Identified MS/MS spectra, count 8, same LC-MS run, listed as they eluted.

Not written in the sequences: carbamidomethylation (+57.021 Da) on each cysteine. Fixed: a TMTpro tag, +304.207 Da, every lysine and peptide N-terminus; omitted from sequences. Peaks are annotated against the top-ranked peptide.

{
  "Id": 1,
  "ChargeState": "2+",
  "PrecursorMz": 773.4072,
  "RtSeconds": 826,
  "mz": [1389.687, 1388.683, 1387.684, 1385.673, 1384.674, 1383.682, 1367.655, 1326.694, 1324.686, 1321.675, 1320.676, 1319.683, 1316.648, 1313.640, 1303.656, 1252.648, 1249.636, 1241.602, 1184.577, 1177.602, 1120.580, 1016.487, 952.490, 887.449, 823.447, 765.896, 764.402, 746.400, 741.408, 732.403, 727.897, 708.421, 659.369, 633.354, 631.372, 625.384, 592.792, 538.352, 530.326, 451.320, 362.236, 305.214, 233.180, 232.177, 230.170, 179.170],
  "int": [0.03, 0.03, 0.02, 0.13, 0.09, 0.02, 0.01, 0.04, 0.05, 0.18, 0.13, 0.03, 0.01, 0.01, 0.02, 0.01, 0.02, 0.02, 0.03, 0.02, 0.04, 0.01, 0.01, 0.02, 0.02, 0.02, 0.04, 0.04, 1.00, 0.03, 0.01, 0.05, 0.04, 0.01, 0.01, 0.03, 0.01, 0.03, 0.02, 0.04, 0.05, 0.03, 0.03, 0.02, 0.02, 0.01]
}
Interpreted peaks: 451.320 = y1 +K, 538.352 = y2 +S, 625.384 = y3 +S, 887.449 = y5 +DM[Oxidation], 1016.487 = y6 +E, 1184.577 = y8 +PA, 592.792 = y8++, 362.236 = b1 +G, 530.326 = b3 +PA, 659.369 = b4 +E, 708.421 = y4-CH4SO, 823.447 = y5-CH4SO, 952.490 = y6-CH4SO, 1120.580 = y8-CH4SO, 631.372 = a4, 741.408 = p-CH4SO++, 764.402 = p-H2O++, 305.214 = tag ion
Top hit: GPAEDM[Oxidation]SSK, 0.90

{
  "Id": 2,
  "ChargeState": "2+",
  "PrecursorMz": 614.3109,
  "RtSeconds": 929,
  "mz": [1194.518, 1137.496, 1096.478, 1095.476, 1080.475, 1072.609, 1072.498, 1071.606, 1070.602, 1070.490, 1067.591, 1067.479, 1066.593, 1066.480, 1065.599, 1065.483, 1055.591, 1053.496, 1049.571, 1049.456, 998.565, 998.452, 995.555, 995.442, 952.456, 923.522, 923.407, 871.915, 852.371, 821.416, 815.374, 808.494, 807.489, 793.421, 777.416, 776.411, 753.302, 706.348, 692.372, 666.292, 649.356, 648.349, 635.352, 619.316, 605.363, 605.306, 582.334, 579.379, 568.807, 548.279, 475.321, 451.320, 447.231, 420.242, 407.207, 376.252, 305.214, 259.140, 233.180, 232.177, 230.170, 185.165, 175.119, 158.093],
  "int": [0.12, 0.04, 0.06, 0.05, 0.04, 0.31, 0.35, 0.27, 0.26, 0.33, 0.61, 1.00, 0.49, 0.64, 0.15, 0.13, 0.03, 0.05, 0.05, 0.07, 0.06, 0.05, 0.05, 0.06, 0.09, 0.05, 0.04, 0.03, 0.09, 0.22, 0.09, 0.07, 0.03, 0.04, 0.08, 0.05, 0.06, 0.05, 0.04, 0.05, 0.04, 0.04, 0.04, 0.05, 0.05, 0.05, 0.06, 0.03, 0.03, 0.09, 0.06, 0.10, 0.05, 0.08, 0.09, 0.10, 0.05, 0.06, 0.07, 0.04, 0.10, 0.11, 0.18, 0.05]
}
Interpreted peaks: 175.119 = y1 +R, 407.207 = y3 +MT, 753.302 = y6 +CGE, 852.371 = y7 +V, 376.252 = b1 +A, 475.321 = b2 +V, 635.352 = b3 +C, 692.372 = b4 +G, 821.416 = b5 +E, 952.456 = b6 +M, 1053.496 = b7 +T, 158.093 = y1-NH3, 259.140 = y2-NH3, 793.421 = a5, 605.306 = p-H2O++, 305.214 = tag ion
Top hit: AVCGEMTR, 0.90

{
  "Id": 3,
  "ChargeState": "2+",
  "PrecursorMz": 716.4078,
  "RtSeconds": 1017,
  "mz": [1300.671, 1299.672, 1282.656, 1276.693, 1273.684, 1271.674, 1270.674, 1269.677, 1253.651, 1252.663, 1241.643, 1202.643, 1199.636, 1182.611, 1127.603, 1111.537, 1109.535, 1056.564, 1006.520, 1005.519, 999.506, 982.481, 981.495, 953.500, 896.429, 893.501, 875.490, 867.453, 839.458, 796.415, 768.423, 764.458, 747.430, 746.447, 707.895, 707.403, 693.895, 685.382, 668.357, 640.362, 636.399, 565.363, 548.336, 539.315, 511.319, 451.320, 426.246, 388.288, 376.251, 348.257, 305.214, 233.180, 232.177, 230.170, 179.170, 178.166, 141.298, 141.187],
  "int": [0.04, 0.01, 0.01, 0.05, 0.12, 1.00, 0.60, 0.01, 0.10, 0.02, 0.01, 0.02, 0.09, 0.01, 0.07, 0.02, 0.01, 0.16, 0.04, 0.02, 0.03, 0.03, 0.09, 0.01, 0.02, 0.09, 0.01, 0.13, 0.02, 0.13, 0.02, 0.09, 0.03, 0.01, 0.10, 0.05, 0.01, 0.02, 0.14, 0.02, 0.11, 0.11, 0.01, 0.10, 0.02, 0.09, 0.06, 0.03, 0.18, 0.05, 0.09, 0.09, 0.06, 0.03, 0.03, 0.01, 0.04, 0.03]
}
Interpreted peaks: 451.320 = y1 +K, 565.363 = y2 +N, 636.399 = y3 +A, 764.458 = y4 +Q, 893.501 = y5 +E, 1056.564 = y6 +Y, 376.251 = b1 +A, 539.315 = b2 +Y, 668.357 = b3 +E, 796.415 = b4 +Q, 867.453 = b5 +A, 981.495 = b6 +N, 548.336 = y2-NH3, 746.447 = y4-H2O, 747.430 = y4-NH3, 875.490 = y5-H2O, 348.257 = a1, 511.319 = a2, 640.362 = a3, 768.423 = a4, 839.458 = a5, 953.500 = a6, 707.403 = p-H2O++, 707.895 = p-NH3++, 305.214 = tag ion
Top hit: AYEQANK, 0.99

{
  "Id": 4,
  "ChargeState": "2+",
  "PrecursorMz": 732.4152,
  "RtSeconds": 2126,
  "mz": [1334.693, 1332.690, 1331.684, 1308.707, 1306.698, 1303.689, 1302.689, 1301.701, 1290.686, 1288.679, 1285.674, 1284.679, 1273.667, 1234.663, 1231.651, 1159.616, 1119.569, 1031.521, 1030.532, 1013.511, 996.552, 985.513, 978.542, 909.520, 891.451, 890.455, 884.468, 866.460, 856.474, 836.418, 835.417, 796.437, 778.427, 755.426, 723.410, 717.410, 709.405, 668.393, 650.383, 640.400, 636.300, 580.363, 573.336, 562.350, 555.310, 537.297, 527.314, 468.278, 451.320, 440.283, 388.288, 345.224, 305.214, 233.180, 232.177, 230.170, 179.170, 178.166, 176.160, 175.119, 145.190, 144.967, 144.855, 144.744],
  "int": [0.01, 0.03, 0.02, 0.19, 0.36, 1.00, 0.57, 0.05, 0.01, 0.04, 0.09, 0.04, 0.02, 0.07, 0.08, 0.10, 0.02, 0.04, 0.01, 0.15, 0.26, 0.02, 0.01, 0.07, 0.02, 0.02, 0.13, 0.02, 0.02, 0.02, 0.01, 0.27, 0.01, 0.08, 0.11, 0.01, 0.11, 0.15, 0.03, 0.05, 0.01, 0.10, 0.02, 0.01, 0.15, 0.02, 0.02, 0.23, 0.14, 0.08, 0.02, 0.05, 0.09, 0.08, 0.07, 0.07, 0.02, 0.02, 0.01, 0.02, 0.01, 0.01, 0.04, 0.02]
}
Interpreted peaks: 451.320 = y1 +K, 580.363 = y2 +E, 709.405 = y3 +E, 796.437 = y4 +S, 909.520 = y5 +I, 996.552 = y6 +S, 468.278 = b1 +Y, 555.310 = b2 +S, 668.393 = b3 +I, 755.426 = b4 +S, 884.468 = b5 +E, 1013.511 = b6 +E, 562.350 = y2-H2O, 778.427 = y4-H2O, 978.542 = y6-H2O, 537.297 = b2-H2O, 650.383 = b3-H2O, 866.460 = b5-H2O, 440.283 = a1, 527.314 = a2, 640.400 = a3, 856.474 = a5, 985.513 = a6, 723.410 = p-H2O++, 305.214 = tag ion
Top hit: YSISEEK, 0.99

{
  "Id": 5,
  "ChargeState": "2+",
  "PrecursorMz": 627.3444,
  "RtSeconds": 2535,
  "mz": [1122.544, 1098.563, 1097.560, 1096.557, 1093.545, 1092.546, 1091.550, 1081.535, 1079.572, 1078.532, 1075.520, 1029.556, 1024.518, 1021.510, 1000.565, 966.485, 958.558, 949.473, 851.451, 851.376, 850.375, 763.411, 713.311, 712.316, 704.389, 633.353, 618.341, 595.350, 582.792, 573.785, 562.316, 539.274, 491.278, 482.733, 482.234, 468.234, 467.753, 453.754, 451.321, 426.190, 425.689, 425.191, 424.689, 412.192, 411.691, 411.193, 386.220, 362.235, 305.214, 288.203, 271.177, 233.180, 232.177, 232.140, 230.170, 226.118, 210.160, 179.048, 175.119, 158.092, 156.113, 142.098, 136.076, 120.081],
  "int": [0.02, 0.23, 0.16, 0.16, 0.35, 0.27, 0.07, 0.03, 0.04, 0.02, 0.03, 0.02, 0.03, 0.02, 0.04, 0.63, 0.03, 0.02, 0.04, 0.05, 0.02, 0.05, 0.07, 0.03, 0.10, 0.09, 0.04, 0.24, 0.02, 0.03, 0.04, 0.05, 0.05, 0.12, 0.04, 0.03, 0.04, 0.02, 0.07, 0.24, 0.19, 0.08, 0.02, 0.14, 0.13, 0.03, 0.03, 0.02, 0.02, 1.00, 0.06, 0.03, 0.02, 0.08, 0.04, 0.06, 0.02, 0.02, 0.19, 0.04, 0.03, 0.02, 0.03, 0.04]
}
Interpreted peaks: 175.119 = y1 +R, 288.203 = y2 +L, 763.411 = y7, 362.235 = b1 +G, 491.278 = b2 +E, 562.316 = b3 +A, 633.353 = b4 +A, 704.389 = b5 +A, 851.451 = b6 +F, 966.485 = b7 +D, 1079.572 = b8 +L, 158.092 = y1-NH3, 271.177 = y2-NH3, 618.341 = p-H2O++, 120.081 = immonium F, 305.214 = tag ion
Top hit: GEAAAFDLR, 0.99

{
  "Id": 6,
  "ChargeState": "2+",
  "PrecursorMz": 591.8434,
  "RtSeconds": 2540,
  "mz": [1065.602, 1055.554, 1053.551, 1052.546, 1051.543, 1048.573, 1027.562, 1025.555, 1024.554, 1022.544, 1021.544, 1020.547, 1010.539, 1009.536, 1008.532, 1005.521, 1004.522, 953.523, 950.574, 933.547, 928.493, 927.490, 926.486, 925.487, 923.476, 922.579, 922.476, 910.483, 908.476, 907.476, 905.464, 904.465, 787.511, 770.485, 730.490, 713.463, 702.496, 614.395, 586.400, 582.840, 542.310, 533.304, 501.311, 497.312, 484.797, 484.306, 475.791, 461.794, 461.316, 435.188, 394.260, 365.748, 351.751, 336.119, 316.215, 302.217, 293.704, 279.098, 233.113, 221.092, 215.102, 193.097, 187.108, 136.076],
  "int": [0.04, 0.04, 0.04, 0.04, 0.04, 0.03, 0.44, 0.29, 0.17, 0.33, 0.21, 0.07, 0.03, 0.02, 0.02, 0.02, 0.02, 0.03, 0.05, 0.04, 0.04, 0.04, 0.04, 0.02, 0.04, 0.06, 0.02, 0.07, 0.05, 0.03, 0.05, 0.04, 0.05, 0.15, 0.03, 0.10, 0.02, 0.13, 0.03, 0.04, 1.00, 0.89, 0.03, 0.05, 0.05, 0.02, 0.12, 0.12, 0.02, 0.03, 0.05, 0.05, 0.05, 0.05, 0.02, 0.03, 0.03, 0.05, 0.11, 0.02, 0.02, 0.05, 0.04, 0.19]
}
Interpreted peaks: 233.113 = y2 +DV, 461.316 = b1 +R, 730.490 = b4 +GIV, 365.748 = b4++, 787.511 = b5 +G, 394.260 = b5++, 950.574 = b6 +Y, 475.791 = b6++, 1065.602 = b7 +D, 533.304 = b7++, 215.102 = y2-H2O, 435.188 = y4-H2O, 501.311 = b2-NH3, 614.395 = b3-NH3, 713.463 = b4-NH3, 770.485 = b5-NH3, 933.547 = b6-NH3, 1048.573 = b7-NH3, 702.496 = a4, 922.579 = a6, 582.840 = p-H2O++, 336.119 = internal GYD, 136.076 = immonium Y
Top hit: RGIVGYDV, 0.98

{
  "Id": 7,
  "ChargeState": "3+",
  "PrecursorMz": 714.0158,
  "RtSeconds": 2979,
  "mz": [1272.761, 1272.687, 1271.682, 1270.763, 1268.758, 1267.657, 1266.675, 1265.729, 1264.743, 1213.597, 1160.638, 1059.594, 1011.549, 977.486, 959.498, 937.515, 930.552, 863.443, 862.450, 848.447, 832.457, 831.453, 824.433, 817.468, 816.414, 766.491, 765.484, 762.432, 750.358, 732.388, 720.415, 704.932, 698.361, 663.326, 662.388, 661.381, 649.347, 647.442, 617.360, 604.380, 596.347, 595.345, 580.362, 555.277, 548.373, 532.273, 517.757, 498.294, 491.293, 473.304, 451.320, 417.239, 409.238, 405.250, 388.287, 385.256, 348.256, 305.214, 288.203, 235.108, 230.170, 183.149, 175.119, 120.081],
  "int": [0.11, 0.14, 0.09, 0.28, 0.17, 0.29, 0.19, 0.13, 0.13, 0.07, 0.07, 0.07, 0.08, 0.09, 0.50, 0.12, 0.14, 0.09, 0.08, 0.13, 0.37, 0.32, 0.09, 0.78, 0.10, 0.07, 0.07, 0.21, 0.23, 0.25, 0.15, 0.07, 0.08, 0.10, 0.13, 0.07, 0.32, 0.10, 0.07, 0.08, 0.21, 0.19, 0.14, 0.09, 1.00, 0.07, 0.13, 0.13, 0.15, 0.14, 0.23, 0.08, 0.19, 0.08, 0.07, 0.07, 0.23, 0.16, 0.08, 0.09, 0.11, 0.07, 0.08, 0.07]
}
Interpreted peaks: 175.119 = y1 +R, 288.203 = y2 +L, 617.360 = y5 +TVE, 862.450 = y7 +NM, 959.498 = y8 +P, 663.326 = b3 +DEN, 750.358 = b4 +S, 863.443 = b5 +I, 977.486 = b6 +N, 1213.597 = y11-CH4SO, 305.214 = tag ion
Top hit: DENSINGM[Oxidation]PNMTVELR, 0.90

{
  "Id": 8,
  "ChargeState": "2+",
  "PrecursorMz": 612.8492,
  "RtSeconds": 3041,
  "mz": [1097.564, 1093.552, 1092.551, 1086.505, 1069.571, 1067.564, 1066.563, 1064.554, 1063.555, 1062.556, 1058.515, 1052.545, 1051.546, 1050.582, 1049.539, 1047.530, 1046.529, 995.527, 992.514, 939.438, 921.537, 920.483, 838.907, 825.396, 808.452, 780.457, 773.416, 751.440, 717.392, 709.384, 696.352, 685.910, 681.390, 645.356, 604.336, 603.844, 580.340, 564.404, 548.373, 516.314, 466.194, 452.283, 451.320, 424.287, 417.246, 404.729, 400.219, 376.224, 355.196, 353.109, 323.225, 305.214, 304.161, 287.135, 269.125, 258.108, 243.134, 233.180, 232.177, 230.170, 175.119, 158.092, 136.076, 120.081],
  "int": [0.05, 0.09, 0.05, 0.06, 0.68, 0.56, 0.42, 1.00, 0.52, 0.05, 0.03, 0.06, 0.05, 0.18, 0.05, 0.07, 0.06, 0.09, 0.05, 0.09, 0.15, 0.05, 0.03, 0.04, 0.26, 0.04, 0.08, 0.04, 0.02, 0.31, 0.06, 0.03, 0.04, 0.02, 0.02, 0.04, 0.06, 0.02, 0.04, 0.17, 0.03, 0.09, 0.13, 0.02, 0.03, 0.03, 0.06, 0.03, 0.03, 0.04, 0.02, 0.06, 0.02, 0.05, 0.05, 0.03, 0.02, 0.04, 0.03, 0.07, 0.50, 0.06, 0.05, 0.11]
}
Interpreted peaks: 175.119 = y1 +R, 304.161 = y2 +E, 417.246 = y3 +L, 516.314 = y4 +V, 645.356 = y5 +E, 773.416 = y6 +Q, 452.283 = b1 +F, 580.340 = b2 +Q, 709.384 = b3 +E, 808.452 = b4 +V, 921.537 = b5 +L, 1050.582 = b6 +E, 158.092 = y1-NH3, 287.135 = y2-NH3, 400.219 = y3-NH3, 424.287 = a1, 681.390 = a3, 780.457 = a4, 603.844 = p-H2O++, 604.336 = p-NH3++, 120.081 = immonium F, 305.214 = tag ion
Top hit: FQEVLER, 0.99
Likely interfering peptide: FEDENFHYK (3+), giving 451.320 = y1, 696.352 = b3, 751.440 = y3, 825.396 = b4, 939.438 = b5, 1086.505 = b6

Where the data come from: The sample comes from Mus musculus. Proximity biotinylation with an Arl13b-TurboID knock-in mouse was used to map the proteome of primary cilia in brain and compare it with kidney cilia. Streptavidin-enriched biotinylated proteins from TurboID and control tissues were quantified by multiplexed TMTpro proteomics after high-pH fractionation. Recorded for this sample: extract: streptavidin-enriched biotinylated proteins; fraction: fraction 4. Proteolytic enzyme: trypsin. MS/MS fragmentation: HCD.